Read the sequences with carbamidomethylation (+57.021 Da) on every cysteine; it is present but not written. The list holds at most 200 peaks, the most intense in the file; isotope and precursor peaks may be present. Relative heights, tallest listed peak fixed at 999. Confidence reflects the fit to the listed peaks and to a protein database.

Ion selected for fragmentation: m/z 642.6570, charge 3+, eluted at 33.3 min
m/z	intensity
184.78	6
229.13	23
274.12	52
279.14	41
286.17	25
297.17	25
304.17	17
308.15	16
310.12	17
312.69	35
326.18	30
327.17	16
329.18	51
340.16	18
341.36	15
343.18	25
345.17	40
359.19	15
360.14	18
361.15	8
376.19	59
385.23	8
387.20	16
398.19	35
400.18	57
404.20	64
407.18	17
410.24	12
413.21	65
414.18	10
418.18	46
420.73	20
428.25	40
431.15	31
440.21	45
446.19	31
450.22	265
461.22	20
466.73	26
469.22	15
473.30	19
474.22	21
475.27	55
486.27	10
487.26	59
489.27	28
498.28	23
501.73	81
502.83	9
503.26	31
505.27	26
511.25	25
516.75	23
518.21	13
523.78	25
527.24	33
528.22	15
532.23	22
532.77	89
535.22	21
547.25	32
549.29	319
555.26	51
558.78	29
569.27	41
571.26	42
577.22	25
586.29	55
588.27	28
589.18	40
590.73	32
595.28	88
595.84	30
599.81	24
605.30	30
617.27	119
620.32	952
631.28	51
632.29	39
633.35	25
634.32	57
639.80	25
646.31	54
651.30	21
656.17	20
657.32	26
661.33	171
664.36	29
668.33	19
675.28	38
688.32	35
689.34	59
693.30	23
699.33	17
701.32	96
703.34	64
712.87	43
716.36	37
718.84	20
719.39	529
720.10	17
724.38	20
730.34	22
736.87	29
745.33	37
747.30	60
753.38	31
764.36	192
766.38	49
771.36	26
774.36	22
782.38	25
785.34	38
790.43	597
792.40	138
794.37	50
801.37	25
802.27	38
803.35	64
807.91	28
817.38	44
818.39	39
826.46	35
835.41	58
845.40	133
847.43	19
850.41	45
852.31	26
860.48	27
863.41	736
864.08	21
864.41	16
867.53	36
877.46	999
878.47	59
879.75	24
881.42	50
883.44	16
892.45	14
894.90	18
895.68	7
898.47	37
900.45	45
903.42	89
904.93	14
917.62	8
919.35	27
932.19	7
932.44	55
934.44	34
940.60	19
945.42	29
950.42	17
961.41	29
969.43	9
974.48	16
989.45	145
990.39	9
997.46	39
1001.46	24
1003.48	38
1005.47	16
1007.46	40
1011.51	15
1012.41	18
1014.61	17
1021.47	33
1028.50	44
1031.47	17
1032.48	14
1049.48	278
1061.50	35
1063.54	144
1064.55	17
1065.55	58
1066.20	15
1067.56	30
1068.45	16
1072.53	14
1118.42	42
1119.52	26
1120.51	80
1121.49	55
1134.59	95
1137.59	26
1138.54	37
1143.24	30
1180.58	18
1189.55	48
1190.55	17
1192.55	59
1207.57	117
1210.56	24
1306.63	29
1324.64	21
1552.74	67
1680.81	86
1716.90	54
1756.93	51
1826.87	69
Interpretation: VFGAGATGMAWSAVAVSESK
Confidence: 0.99
Lower-ranked matches: none
Modifications: none | Calculated monoisotopic mass: 1924.9353 Da | Explained intensity: 50% | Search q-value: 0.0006
Matched peaks: 877.46 (y9) | 620.32 (y6) | 863.41 (b10) | 790.43 (y8) | 719.39 (y7) | 549.29 (y5) | 1049.48 (b11) | 450.22 (y4) | 661.33 (b8) | 1063.54 (y10) | 845.40 (b10-H2O) | 1207.57 (b13) | 1134.59 (y11) | 1826.87 (y19) | 703.34 (y14-H2O 2+) | 878.47 (y9 13C) | 586.29 (b7-H2O) | 329.18 (int SAVA) | 1189.55 (b13-H2O) | 503.26 (b6) | 446.19 (int GMAW) | 1306.63 (b14) | 558.78 (y11-H2O 2+) | 774.36 (b9-H2O) | 304.17 (b3) | 1031.47 (b11-H2O) | 1190.55 (b13-H2O 13C) | 1064.55 (y10 13C) | 864.41 (b10 13C) | 904.93 (y19-H2O 2+) | 1032.48 (b11-H2O 13C) | 361.15 (int ATGM)

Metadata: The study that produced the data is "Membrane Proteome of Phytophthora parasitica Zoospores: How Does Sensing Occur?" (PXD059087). Sample organism: Phytophthora nicotianae. Conditions of this sample: material: zoospore cell body membrane fraction; time: zoospore stage; medium: V8 liquid medium, then 2% water agar for 7 days, zoospores released in water; extract: membrane-enriched (Mem-PER), SDS-PAGE gel band in-gel tryptic digest. Protease for the digest: trypsin. The data come from timsTOF Pro.